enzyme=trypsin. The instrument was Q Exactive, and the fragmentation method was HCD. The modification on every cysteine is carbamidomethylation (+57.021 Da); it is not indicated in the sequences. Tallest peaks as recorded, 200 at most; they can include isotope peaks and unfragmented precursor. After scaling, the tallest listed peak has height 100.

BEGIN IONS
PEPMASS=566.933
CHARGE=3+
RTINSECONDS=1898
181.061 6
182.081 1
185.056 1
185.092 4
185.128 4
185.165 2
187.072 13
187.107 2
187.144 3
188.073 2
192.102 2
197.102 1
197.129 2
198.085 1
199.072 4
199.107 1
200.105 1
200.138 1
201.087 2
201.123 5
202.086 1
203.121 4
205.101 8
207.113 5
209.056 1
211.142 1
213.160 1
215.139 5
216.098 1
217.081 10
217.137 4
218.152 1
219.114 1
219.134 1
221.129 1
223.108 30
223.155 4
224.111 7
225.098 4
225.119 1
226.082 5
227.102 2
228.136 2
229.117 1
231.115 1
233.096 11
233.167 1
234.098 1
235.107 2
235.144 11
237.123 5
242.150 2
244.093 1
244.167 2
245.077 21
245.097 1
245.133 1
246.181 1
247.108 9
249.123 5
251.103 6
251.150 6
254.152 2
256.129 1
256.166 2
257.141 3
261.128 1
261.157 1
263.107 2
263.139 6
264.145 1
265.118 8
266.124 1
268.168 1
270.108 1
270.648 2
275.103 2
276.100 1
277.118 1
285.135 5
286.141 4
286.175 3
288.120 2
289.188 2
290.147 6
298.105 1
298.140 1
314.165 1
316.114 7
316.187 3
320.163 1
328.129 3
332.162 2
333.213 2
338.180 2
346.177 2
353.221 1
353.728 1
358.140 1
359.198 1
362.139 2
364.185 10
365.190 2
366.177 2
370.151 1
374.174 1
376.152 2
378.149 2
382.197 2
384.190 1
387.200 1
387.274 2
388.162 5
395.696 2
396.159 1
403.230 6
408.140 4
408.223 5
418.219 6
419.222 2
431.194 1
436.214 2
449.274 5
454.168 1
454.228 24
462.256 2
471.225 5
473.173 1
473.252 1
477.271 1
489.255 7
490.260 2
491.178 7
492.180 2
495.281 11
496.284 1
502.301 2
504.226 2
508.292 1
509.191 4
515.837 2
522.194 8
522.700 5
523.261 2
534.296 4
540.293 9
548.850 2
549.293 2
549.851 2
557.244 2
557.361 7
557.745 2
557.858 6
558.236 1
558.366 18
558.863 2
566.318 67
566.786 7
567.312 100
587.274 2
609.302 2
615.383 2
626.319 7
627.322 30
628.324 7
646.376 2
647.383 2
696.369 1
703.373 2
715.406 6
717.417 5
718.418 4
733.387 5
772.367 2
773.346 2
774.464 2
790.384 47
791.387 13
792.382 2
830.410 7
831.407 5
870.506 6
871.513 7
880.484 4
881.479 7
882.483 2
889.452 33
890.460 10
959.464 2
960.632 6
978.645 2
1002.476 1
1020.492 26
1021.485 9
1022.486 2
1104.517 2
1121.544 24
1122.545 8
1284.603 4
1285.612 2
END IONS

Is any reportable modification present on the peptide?
No modifications to list.

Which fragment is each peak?
y4++ at 270.648, y2 at 290.147, internal-ADE-H2O at 298.105, y5++ at 314.165, internal-ADE at 316.114, internal-TMV at 332.162, internal-SHI at 338.180, internal-HID at 366.177, internal-YSH-H2O at 370.151, internal-YTM-H2O at 378.149, internal-YSH at 388.162, y6++ at 395.696, internal-YTM at 396.159, y3 at 403.230, internal-DEY at 408.140, internal-DEYT at 509.191, y4-NH3 at 523.261, y4 at 540.293, y5 at 627.322, y5 isotope at 628.324, y6-H2O at 772.367, y6 at 790.384, y6 isotope at 791.387, y7 at 889.452, y7 isotope at 890.460, y8-H2O at 1002.476, y8 at 1020.492, y9-NH3 at 1104.517, y9 at 1121.544, y9 isotope at 1122.545, y10 at 1284.603, y10 isotope at 1285.612

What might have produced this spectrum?
* VADEYTMVYSHIDR: 0.99

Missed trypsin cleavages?
Count: 0.

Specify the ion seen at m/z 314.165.
That's y5++ at m/z 314.165, in other words the last 5 residues (SHIDR), charge 2+.

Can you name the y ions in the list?
y2, y3, y4, y5, y6, y7, y8, y9 and y10.